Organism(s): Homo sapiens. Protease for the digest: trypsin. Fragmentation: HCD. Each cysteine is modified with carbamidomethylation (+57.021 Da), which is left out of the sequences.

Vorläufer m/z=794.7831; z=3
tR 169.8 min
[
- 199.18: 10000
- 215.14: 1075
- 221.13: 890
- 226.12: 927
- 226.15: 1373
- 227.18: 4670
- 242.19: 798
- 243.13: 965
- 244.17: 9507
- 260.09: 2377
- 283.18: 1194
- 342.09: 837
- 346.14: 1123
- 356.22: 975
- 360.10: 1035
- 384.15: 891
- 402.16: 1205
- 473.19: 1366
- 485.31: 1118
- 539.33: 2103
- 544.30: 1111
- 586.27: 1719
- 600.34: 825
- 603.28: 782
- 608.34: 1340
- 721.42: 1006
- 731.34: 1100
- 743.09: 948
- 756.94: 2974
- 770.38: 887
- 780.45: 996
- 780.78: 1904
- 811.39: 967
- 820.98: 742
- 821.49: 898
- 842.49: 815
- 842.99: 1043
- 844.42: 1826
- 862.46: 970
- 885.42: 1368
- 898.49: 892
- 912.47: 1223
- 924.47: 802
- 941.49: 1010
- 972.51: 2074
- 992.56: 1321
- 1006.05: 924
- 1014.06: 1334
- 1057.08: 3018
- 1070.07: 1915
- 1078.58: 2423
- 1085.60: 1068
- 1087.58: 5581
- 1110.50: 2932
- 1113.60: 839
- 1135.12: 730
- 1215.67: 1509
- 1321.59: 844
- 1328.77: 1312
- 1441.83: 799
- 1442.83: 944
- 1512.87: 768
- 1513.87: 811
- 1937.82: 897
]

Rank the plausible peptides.
ILEDDLK(carb)AIIKPQYVDQIPK
Estimated probability: 0.85
Could also be: (carb)-ILEDDLKAIIKPQYVDQIPK - 0.15
Positional isomers that this scan does not fully resolve.

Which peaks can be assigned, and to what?
a2+ = 199.18 | int. LE-CO = 215.14 | int. PQ = 226.12 | y2-H2O+ = 226.15 | b2+ = 227.18 | int. IK = 242.19 | int. LE = 243.13 | y2+ = 244.17 | int. EDD-H2O = 342.09 | b3+ = 356.22 | int. EDD = 360.10 | int. LEDD = 473.19 | y4+ = 485.31 | y9++ = 544.30 | b5+ = 586.27 | y5+ = 600.34 | int. PQYVD = 603.28 | y10++ = 608.34 | y12++ = 721.42 | int. PQYVDQ = 731.34 | y13++ = 756.94 | y14++ = 842.49 | y14++ iso1 = 842.99 | y7+ = 862.46 | b8-NH3+ = 924.47 | b8+ = 941.49 | y8-H2O+ = 972.51 | y17++ = 1014.06 | b18++ = 1070.07 | y18++ = 1078.58 | y9+ = 1087.58 | y19++ = 1135.12 | y10+ = 1215.67 | y11+ = 1328.77 | y12+ = 1441.83 | y12+ iso1 = 1442.83 | y13+ = 1512.87 | y13+ iso1 = 1513.87